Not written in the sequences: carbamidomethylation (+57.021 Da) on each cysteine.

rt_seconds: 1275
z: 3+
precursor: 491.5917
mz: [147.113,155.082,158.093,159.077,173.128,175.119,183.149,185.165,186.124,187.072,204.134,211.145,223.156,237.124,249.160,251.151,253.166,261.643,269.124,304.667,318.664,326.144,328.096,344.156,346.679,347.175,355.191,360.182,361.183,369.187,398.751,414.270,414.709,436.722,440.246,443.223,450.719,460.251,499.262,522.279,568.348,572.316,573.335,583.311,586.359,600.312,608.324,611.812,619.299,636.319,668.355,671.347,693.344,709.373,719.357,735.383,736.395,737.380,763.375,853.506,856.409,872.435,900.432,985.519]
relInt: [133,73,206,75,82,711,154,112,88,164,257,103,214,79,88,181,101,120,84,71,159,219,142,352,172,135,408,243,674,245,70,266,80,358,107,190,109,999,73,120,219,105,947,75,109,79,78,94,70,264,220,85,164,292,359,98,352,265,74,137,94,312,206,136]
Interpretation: HLRDNTYLVGER, high, 99%
Elemental formula: C63H101N21O20
Monoisotopic mass: 1471.7532 Da
Protein's organism: Madurella mycetomatis
Residues whose order the peaks leave open: R3-D4, G10-E11
Peak labels: [(158.093, "y1-NH3"), (159.077, "GE-CO internal"), (175.119, "y1"), (187.072, "GE internal"), (223.156, "a2"), (251.151, "b2"), (261.643, "b4++"), (318.664, "b5++"), (344.156, "y3-NH3"), (360.182, "b6-H2O++"), (361.183, "y3"), (369.187, "b6++"), (443.223, "y4-NH3"), (450.719, "b7++"), (460.251, "y4"), (499.262, "LRDN internal"), (522.279, "b4"), (573.335, "y5"), (608.324, "a5"), (611.812, "y10++"), (619.299, "b5-NH3"), (636.319, "b5"), (668.355, "y11++"), (719.357, "b6-H2O"), (736.395, "y6"), (872.435, "a7"), (900.432, "b7")]

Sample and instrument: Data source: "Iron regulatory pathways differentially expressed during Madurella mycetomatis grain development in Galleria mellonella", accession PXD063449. This one is from Madurella mycetomatis. Sample details: strain: MM55; material: mycelia; treatment: iron limitation; time: 7 days; medium: iron-deplete yeast nitrogen base with glucose and glutamine, pH 6.5; extract: SDS lysate, FASP tryptic digest. Digestion of the proteins employed trypsin. How were the spectra acquired? On Q Exactive, using HCD.